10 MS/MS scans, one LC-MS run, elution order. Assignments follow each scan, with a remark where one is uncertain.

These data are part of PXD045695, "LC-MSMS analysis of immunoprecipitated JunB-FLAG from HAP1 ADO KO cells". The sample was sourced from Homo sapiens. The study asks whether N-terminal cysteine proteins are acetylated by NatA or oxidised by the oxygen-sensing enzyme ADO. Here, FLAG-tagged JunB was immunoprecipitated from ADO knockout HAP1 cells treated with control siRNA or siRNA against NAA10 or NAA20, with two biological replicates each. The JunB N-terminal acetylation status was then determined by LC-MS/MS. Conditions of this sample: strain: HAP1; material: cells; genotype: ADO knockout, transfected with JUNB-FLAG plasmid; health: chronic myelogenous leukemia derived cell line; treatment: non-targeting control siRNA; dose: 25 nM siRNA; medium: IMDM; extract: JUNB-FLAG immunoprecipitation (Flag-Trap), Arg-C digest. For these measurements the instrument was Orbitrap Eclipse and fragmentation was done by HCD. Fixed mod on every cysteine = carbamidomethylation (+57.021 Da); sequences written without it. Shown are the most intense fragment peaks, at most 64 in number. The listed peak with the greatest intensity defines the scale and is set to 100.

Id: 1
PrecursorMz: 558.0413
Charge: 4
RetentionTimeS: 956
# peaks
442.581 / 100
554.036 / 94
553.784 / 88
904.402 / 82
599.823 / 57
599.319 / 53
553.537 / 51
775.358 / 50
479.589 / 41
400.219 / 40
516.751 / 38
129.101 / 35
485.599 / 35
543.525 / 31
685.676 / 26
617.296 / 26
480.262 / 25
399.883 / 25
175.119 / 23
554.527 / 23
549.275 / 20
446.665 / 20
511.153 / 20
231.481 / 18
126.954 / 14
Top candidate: RPRPPCAKPHKEGTGQQER, 90%
Molecular formula: C92H153N35O28S | Protein's organism: Homo sapiens | Precursor neutral mass: 2228.136 Da
Ion assignments: 175.119 = y1, 399.883 = b10^3+, 442.581 = b11^3+, 485.599 = b12^3+, 516.751 = y9^2+, 549.275 = int PHKEG, 553.537 = precursor-18^4+, 553.784 = precursor-17^4+, 554.036 = precursor-17^4+ isotope, 599.319 = b10^2+, 599.823 = b10^2+ isotope, 617.296 = y5, 685.676 = b18^3+, 775.358 = y7, 904.402 = y8

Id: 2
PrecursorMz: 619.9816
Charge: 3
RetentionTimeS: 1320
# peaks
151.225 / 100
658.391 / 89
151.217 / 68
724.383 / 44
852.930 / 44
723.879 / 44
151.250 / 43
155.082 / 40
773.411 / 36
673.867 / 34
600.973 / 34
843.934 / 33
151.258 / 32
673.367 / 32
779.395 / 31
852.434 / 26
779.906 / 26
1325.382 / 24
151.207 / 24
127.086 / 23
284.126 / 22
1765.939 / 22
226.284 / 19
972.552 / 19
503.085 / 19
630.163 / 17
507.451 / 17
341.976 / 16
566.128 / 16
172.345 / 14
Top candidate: GPEQTSGQTAKDPSVSIR, 90%
Molecular formula: C76H128N24O30 | Protein's organism: Homo sapiens | Precursor neutral mass: 1856.923 Da
Ion assignments: 127.086 = a2, 155.082 = b2, 284.126 = b3, 600.973 = y17^3+, 658.391 = y6, 673.367 = y13^2+, 673.867 = y13^2+ isotope, 723.879 = y14^2+, 724.383 = y14^2+ isotope, 773.411 = y7, 779.395 = y15-17^2+, 843.934 = y16-17^2+, 852.434 = y16^2+, 852.930 = y16^2+ isotope, 972.552 = y9

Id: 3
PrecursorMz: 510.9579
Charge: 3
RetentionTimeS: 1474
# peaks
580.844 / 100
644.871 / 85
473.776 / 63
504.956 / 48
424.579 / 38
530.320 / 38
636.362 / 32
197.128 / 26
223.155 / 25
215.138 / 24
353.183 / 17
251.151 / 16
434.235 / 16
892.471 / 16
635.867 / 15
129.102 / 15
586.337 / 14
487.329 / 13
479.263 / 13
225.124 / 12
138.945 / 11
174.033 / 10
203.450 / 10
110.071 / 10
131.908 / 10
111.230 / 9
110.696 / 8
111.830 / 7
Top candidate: ELQTIIRDKTASR, 90%
Molecular formula: C64H115N21O22 | Protein's organism: Homo sapiens | Precursor neutral mass: 1529.852 Da
Ion assignments: 215.138 = a2, 225.124 = b2-18, 353.183 = b3-18, 434.235 = y4, 473.776 = y8^2+, 504.956 = precursor-18^3+, 530.320 = y9^2+, 580.844 = y10^2+, 635.867 = y11-18^2+, 636.362 = y11-17^2+, 644.871 = y11^2+

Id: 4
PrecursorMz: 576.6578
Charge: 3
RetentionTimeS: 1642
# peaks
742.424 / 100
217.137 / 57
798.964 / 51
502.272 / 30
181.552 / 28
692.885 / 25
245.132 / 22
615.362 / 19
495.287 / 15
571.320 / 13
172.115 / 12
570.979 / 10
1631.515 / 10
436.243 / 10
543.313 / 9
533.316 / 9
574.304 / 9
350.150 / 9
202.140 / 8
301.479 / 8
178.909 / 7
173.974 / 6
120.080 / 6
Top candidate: MLVQRKDELLQQAR, 90%
Molecular formula: C73H130N24O22S | Protein's organism: Homo sapiens | Precursor neutral mass: 1726.952 Da
Ion assignments: 217.137 = a2, 245.132 = b2, 436.243 = b7^2+, 495.287 = y12^3+, 502.272 = y4, 570.979 = precursor-17^3+, 615.362 = y5, 692.885 = y11^2+, 742.424 = y12^2+, 798.964 = y13^2+

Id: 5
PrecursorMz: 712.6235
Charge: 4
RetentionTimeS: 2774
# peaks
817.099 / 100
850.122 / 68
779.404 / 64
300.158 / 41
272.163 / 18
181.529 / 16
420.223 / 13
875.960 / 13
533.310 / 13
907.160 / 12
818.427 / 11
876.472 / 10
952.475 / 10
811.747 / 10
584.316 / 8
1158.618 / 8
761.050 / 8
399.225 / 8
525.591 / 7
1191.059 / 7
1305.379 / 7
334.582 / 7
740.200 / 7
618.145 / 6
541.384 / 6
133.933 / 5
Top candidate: (+42.01)-SGLVLGQRDEPAGHRLSQEEILGSTR, 60%; or another sequence or form, 40%
Precursor neutral mass: 2846.465 Da
Ion assignments: 272.163 = a3, 300.158 = b3, 399.225 = b4, 420.223 = y4, 533.310 = y5, 584.316 = y16^3+, 779.404 = y21^3+, 817.099 = y22^3+, 850.122 = y23^3+, 875.960 = y16^2+

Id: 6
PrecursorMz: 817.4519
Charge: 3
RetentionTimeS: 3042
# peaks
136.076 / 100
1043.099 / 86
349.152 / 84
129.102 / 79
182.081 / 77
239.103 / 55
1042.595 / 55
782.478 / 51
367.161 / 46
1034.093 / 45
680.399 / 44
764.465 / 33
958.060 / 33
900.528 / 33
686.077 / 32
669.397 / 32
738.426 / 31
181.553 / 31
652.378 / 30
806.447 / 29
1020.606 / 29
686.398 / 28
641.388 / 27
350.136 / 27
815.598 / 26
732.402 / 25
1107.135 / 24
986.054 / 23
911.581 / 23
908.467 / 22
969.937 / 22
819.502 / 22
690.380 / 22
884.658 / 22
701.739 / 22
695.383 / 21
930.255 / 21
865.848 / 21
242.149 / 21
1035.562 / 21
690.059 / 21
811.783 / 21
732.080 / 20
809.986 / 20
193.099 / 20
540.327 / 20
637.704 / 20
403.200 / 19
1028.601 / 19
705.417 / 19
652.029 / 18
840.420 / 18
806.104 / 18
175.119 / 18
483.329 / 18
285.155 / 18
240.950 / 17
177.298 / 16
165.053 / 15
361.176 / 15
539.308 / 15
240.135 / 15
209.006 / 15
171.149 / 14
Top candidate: EGIKQLLKQGSVQKVYNGLQGY, 90%
Molecular formula: C110H180N30O33 | Protein's organism: Homo sapiens | Precursor neutral mass: 2449.334 Da
Ion assignments: 136.076 = Y immonium, 182.081 = y1, 239.103 = y2, 285.155 = int NGL, 349.152 = y3-18, 350.136 = y3-17, 367.161 = y3, 483.329 = int IKQL, 641.388 = b12^2+, 652.378 = b6-17, 669.397 = b6, 705.417 = b13^2+, 764.465 = b7-18, 782.478 = b7, 809.986 = b15-18^2+, 811.783 = precursor-17^3+, 900.528 = b16^2+, 986.054 = b18^2+, 1020.606 = b9-18, 1034.093 = b19-17^2+, 1042.595 = b19^2+, 1043.099 = b19^2+ isotope

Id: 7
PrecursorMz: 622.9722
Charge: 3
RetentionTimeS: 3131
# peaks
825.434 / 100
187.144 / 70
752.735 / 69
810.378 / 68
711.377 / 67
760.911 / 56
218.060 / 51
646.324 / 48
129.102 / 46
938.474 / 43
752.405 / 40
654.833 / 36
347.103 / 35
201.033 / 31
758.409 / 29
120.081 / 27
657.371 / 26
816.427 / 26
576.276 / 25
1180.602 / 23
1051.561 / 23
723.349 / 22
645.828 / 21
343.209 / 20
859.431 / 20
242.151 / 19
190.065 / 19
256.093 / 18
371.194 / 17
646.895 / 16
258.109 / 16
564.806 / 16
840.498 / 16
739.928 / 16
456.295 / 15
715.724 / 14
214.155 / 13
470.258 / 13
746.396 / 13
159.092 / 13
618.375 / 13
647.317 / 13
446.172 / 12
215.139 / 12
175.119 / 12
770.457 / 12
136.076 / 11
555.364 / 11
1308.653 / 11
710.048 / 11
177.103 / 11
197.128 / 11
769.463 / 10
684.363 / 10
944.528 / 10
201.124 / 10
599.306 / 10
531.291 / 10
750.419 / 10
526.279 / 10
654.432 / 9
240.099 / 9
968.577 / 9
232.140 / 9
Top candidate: GCEVIQEIKSFSQEGR, 99%
Molecular formula: C78H127N23O28S | Protein's organism: Homo sapiens | Precursor neutral mass: 1865.895 Da
Ion assignments: 120.081 = F immonium, 175.119 = y1, 190.065 = a2, 218.060 = b2, 232.140 = y2, 240.099 = int QE-18, 258.109 = int QE, 347.103 = b3, 371.194 = int IQE, 446.172 = b4, 526.279 = y9^2+, 576.276 = y5, 645.828 = y11-18^2+, 646.324 = b11^2+, 654.833 = y11^2+, 711.377 = y12^2+, 723.349 = y6, 760.911 = y13^2+, 810.378 = y7, 816.427 = y14-18^2+, 825.434 = y14^2+, 938.474 = y8, 1051.561 = y9, 1180.602 = y10, 1308.653 = y11
Probable second peptide in the scan: QLSPEKSEIWGPGLKADVVLPAR, charge 4, m/z 623.35; its peaks: 242.151 = b2, 343.209 = y3, 456.295 = y4, 555.364 = y5, 654.432 = y6, 769.463 = y7, 840.498 = y8

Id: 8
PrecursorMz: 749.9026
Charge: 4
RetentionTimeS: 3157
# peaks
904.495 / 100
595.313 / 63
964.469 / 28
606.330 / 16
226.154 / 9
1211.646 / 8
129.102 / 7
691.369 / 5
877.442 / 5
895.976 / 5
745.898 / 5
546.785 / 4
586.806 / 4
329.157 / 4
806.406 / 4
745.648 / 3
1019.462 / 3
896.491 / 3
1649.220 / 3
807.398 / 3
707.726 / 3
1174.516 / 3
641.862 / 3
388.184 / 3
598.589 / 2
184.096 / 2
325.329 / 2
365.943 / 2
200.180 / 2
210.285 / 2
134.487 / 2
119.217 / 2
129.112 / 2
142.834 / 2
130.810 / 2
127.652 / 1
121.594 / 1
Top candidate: RGDVLAAWSGIRPLVTDPKSADTQSISR, 90%
Molecular formula: C129H214N40O42 | Protein's organism: Homo sapiens | Precursor neutral mass: 2995.581 Da
Ion assignments: 129.112 = a1, 226.154 = int PK, 329.157 = b3, 546.785 = y10^2+, 586.806 = y11-17^2+, 595.313 = y11^2+, 641.862 = b12^2+, 691.369 = y6, 745.648 = precursor-17^4+, 745.898 = precursor-17^4+ isotope, 806.406 = y7, 877.442 = y8, 895.976 = b17-17^2+, 904.495 = b17^2+, 964.469 = y9

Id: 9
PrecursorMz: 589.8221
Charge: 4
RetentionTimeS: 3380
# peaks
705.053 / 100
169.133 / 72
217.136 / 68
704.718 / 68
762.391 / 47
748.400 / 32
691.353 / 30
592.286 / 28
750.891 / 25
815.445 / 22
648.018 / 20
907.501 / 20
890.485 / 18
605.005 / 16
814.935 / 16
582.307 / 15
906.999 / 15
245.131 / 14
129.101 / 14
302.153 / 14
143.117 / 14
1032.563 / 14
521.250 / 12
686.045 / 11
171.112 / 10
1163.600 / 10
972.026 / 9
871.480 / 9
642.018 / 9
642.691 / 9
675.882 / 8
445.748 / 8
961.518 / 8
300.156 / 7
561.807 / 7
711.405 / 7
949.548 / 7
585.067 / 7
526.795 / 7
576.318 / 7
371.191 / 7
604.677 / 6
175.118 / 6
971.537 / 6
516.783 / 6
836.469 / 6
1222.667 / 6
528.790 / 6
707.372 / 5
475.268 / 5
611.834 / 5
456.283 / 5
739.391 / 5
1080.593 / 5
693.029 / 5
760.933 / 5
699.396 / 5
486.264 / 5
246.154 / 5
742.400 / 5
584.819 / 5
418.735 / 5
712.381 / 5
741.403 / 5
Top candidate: LMGLEALKSHIMAAKAVANTMR, 99%
Molecular formula: C101H178N30O28S3 | Protein's organism: Homo sapiens | Precursor neutral mass: 2355.259 Da
Ion assignments: 143.117 = int GL-28, 171.112 = int GL, 175.118 = y1, 217.136 = a2, 245.131 = b2, 300.156 = int GLE, 302.153 = b3, 371.191 = int GLEA, 445.748 = y8^2+, 516.783 = y10^2+, 521.250 = y4, 528.790 = y20^4+, 582.307 = y11^2+, 592.286 = y5, 605.005 = y17^3+, 648.018 = y18^3+, 691.353 = y6, 704.718 = y20^3+, 705.053 = y20^3+ isotope, 707.372 = y13^2+, 748.400 = y21^3+, 750.891 = y14^2+, 762.391 = y7, 814.935 = y15^2+, 871.480 = y16^2+, 890.485 = y8, 906.999 = y17^2+, 907.501 = y17^2+ isotope, 961.518 = y9, 1032.563 = y10, 1080.593 = b10, 1163.600 = y11

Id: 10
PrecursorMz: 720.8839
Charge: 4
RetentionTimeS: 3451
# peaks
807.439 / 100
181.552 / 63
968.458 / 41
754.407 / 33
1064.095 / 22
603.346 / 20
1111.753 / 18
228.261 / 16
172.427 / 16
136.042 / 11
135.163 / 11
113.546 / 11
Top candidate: RPLNLCPICLHKLQCAVGFSIVER, 60%; or another sequence or form, 40%
Precursor neutral mass: 2879.506 Da
Ion assignments: 603.346 = y5, 754.407 = b6, 807.439 = y7